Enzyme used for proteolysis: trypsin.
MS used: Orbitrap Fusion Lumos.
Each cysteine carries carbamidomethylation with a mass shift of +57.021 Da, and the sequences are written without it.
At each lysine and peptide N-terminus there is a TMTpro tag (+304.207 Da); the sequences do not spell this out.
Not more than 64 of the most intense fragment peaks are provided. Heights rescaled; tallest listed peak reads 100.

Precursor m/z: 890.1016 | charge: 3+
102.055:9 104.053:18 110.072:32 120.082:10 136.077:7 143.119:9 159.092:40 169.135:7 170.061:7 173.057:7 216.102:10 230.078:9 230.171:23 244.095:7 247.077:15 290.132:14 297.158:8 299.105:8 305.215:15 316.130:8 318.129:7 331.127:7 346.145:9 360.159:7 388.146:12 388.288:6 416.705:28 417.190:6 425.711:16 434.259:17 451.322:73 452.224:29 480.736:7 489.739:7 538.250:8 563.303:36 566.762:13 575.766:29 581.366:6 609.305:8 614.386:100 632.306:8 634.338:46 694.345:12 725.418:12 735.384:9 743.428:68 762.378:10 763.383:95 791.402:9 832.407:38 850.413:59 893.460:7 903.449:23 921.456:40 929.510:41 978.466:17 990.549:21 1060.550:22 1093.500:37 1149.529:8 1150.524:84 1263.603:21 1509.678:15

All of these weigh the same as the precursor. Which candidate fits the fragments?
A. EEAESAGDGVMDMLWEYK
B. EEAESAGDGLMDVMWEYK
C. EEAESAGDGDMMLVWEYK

Candidate B: EEAESAGDGLMDVMWEYK. Matching b and y ions: 13 for A, 16 for B and 13 for C.

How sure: 99%
Fragment assignments: 102.055 immonium E | 104.053 immonium M | 136.077 immonium Y | 159.092 immonium W | 173.057 int(GD) | 230.078 int(GDG) | 244.095 int(AGD) | 247.077 int(MD) | 290.132 int(MW-28) | 305.215 whole tag | 316.130 int(WE) | 318.129 int(MW) | 331.127 int(SAGD) | 346.145 int(MDV) | 360.159 int(LMD) | 434.259 b1 | 451.322 y1 | 563.303 b2 | 614.386 y2 | 634.338 b3 | 694.345 y8-18^2 | 725.418 y3-18 | 735.384 a4 | 743.428 y3 | 763.383 b4 | 832.407 b5-18 | 850.413 b5 | 893.460 a6 | 903.449 b6-18 | 921.456 b6 | 929.510 y4 | 978.466 b7 | 1060.550 y5 | 1093.500 b8 | 1150.524 b9 | 1263.603 b10 | 1509.678 b12